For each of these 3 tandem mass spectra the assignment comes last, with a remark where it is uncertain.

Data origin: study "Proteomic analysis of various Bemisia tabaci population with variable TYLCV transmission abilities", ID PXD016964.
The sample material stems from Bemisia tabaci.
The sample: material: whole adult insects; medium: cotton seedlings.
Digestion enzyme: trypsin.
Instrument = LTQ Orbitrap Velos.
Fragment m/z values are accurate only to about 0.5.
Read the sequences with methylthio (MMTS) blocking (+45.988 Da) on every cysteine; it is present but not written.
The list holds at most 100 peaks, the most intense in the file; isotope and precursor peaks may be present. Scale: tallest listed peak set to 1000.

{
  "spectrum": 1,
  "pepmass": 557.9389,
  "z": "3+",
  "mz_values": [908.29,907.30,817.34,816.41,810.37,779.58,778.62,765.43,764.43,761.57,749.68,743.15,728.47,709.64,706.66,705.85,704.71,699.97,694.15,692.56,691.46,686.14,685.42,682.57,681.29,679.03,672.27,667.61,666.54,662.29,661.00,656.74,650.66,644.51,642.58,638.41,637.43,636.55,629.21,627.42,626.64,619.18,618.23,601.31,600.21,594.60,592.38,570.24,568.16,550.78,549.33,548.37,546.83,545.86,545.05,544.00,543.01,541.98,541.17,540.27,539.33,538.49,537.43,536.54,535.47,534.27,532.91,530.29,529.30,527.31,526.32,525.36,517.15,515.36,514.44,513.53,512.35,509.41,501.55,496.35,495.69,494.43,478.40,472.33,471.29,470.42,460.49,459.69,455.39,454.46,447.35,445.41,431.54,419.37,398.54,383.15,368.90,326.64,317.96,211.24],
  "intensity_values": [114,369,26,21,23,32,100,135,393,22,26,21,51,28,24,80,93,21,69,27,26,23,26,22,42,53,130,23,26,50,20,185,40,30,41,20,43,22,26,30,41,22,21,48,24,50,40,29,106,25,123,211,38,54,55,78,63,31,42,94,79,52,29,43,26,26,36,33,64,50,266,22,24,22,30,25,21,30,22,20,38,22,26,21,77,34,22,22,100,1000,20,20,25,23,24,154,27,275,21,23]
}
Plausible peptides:
* RSPNVPLPELCEDR at M+1	0.90
* RSPN(+0.98)VPLPELCEDR	0.05
Modified residues: only the fixed ones | Formula: C69H115N21O23S2 | Calculated mass: 1669.7916 Da | Bonds covered: 5 of 13 | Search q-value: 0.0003 | Observed mass: 1670.795 Da (M+1 peak) | Order not shown by the fragments: R1-P6, C11-R14
What each peak is, assuming the first:
y7(2+)	454.46
b7	764.43
y7	907.30
b6(2+)	326.64
a5	526.32
y11-18(2+)	656.74
b7(2+)	383.15
b7+i	765.43
y7+i	908.29
y4	568.16
y5	681.29
y6	810.37

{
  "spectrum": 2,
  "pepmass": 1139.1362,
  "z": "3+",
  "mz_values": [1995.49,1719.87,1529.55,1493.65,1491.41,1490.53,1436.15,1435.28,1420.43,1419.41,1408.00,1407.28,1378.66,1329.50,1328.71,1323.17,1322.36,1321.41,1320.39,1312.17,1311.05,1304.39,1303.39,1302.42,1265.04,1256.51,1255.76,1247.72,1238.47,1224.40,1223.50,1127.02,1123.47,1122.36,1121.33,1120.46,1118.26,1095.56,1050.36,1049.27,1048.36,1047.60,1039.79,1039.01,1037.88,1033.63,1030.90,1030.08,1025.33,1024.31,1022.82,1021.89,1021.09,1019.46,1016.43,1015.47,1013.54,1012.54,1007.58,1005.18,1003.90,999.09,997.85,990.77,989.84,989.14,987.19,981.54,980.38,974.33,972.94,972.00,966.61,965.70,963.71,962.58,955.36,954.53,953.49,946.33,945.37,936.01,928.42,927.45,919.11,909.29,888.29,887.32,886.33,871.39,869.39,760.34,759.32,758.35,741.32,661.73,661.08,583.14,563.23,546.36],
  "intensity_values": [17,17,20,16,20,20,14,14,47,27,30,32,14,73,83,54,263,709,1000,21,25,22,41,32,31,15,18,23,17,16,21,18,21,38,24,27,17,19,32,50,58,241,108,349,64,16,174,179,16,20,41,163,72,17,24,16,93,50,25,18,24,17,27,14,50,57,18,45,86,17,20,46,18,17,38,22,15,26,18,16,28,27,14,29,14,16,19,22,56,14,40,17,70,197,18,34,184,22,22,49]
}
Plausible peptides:
* ENNNEGNSNNHNNNQNDAVPSSYQPDNEQR at M+2	0.70
* anything else	0.30
Observed mass: 3414.387 Da (M+2 peak)
What each peak is:
y11	1320.39
b19(2+)	1047.60
y6	758.35
y5	661.08
y27-18(3+)	1013.54
b24(2+)	1328.71
y6+i	759.32
y7	886.33
y11-17	1303.39
y11-18	1302.42
y25(2+)	1407.28
y12	1419.41
b18(2+)	997.85
y11-17+i	1304.39
b5-18	583.14
y7+i	887.32
y10	1223.50
y13	1490.53
y13+i	1491.41

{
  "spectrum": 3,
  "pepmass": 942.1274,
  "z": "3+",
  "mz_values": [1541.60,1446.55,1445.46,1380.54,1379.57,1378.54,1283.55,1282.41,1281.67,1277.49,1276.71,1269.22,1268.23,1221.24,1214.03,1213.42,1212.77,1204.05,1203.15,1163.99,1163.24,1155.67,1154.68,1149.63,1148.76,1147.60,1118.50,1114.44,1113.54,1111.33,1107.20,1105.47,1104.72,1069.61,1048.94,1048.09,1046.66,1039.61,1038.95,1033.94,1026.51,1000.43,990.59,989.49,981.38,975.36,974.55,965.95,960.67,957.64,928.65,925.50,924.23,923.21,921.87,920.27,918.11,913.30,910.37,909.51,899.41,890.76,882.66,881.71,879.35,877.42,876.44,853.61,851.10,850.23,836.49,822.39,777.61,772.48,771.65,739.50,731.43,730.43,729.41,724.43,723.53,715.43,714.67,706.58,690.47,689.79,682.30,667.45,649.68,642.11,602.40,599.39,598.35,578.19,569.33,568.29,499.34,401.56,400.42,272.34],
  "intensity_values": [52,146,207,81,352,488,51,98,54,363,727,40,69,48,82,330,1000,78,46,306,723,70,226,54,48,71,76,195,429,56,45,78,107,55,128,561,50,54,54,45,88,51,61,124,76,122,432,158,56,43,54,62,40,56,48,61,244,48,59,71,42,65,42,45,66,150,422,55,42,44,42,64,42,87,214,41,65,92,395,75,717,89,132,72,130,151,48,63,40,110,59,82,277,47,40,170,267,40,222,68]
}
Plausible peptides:
* RPSNFGYGFQQYPYELFMVVQPR at M+1	0.99
Modified residues: none | Formula: C133H187N33O34S | Calculated mass: 2822.3639 Da | Bonds covered: 15 of 22 | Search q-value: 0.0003 | Observed mass: 2823.360 Da (M+1 peak) | Order not shown by the fragments: R1-F5, G6-Y7, P22-R23
What each peak is:
b20(2+)	1212.77
b21(2+)	1276.71
b19(2+)	1163.24
b12(2+)	723.53
b17(2+)	1048.09
y11	1378.54
b16(2+)	974.55
b18(2+)	1113.54
y7	876.44
y6	729.41
y11+i	1379.57
y5	598.35
y4	499.34
b15(2+)	918.11
b10 or b19-17(2+)	1154.68
y3	400.42
y12(2+)	771.65
b12	1445.46
b16-17(2+) or b16-18(2+)	965.95
y11(2+)	689.79
y7+i	877.42
b12+i	1446.55
b12-18(2+) or b12-17(2+)	714.67
y8	989.49
b11(2+)	642.11
b18-18(2+)	1104.72
b11	1282.41
y6+i	730.43
b9	1026.51
y5+i	599.39
y9	1118.50
y2	272.34
b8	879.35
b7	822.39
y8+i	990.59
b5	602.40
b14(2+)	853.61
y10	1281.67
b11+i	1283.55
y14(2+)	899.41
y3+i	401.56